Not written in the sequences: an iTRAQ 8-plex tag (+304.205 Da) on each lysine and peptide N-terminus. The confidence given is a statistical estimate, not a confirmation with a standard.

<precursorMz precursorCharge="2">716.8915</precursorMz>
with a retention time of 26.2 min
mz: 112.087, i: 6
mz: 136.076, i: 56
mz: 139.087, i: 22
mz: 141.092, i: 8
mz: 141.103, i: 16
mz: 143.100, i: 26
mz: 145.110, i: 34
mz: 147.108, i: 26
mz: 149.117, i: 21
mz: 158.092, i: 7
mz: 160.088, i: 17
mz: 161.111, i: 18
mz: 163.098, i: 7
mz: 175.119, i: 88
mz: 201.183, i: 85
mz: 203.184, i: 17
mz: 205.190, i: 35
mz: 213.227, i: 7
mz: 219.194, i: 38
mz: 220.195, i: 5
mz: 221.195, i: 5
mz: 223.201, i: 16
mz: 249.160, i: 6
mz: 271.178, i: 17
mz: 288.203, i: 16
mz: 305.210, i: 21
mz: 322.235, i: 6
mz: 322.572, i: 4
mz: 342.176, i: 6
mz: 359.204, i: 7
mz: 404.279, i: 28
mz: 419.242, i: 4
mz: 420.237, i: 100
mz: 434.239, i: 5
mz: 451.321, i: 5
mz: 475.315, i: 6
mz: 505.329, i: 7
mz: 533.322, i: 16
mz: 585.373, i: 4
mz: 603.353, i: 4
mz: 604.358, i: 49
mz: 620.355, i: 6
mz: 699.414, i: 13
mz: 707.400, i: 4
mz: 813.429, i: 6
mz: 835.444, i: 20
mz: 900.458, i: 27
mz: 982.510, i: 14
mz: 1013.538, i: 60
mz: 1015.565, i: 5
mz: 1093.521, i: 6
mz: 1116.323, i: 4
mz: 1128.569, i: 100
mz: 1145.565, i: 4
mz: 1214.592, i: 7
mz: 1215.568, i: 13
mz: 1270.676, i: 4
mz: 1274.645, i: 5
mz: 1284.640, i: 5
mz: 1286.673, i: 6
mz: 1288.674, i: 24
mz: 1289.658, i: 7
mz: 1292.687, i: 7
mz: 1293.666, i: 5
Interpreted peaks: y1 = 175.119 | y2 = 288.203 | y6 = 813.429 | y7 = 900.458 | y8 = 1013.538 | b1 = 420.237 | b2 = 533.322 | b3 = 620.355 | b5 = 835.444 | b6 = 982.510 | b7 = 1145.565 | y1-NH3 = 158.092 | y2-NH3 = 271.178 | y3-NH3 = 434.239 | a2 = 505.329 | Imm-R-NH3 = 112.087 | Imm-Y = 136.076 | tag ion = 305.210
First choice: DLSSQFYLR [0.99]
Modifications: only the fixed ones; Molecular formula: C58[13C]7H101N16[15N]O19; Error: +1.4 ppm; Bond coverage: 7 of 8; Order not shown by the fragments: S4-Q5

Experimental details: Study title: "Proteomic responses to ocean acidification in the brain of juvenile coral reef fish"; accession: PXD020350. Origin (species): Acanthochromis polyacanthus. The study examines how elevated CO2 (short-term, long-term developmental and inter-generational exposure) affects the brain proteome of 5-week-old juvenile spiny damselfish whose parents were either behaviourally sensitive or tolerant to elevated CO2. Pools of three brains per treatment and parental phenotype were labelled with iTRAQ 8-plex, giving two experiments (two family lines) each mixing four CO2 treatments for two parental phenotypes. Sample conditions: material: whole brain; time: juvenile, 5 weeks old; extract: protein, tryptic peptides, SCX fractionated; mixed channels: control and elevated CO2 (short-term, long-term, inter-generational) for sensitive and tolerant parental phenotypes. Protein digestion was performed with trypsin. Mass spectrometer used: Q Exactive HF.